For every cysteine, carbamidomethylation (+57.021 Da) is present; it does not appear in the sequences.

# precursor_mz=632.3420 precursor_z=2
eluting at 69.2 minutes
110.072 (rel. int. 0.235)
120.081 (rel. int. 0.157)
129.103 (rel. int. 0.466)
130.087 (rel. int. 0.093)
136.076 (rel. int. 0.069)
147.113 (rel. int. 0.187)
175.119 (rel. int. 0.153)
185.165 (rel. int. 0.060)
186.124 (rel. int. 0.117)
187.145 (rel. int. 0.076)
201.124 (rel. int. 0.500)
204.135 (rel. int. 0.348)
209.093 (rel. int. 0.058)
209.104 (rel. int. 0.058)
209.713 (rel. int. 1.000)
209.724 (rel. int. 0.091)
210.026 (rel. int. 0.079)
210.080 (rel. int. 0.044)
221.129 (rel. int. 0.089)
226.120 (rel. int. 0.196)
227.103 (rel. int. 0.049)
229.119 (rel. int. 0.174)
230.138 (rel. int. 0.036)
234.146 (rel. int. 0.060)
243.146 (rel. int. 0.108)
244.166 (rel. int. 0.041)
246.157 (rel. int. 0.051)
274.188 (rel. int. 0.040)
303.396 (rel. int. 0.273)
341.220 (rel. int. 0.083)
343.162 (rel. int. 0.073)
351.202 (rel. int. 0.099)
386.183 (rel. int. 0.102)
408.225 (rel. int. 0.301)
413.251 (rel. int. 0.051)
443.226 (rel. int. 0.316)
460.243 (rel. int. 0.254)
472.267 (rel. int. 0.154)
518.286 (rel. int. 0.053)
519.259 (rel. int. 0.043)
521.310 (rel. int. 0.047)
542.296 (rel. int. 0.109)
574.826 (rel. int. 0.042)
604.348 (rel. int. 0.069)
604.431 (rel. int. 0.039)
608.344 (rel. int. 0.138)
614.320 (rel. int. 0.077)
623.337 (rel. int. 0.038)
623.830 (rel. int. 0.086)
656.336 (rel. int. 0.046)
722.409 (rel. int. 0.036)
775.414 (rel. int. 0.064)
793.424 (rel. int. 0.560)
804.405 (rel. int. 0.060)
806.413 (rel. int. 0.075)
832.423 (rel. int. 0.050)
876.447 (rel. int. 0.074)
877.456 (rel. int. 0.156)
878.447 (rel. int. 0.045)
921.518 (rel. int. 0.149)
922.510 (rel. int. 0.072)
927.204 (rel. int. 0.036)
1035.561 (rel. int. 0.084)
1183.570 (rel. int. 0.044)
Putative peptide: DLNKGQSIGFGK
P(correct): 0.99
Molecular formula: C55H90N16O18 | Theoretical neutral mass: 1262.6619 Da | Backbone bonds with an ion: 10 of 11 | Neutral mass: 1262.669 Da | Order not fixed by the main ion series: G5-Q6
Fragment matches: 147.11 = y1 | 204.14 = y2 | 351.20 = y3 | 408.23 = y4 | 521.31 = y5 | 608.34 = y6 | 793.42 = y8 | 921.52 = y9 | 1035.56 = y10 | 518.29 = y10^2 | 574.83 = y11^2 | 229.12 = b2 | 343.16 = b3 | 656.34 = b6 | 129.10 = y1-H2O | 130.09 = y1-NH3 | 186.12 = y2-H2O | 775.41 = y8-H2O | 201.12 = a2 | 623.34 = p-H2O^2 | 623.83 = p-NH3^2 | 413.25 = internal LNKG | 120.08 = F immonium

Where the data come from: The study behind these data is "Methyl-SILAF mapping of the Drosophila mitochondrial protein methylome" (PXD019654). Sample: Drosophila melanogaster. Larvae grown on holidic food with light or isotope-labelled serine; total larval proteins reduced, alkylated, trypsin-digested, desalted on C18; LC-MS/MS on Q Exactive HF. Protein cleavage by trypsin. Fragmentation: HCD.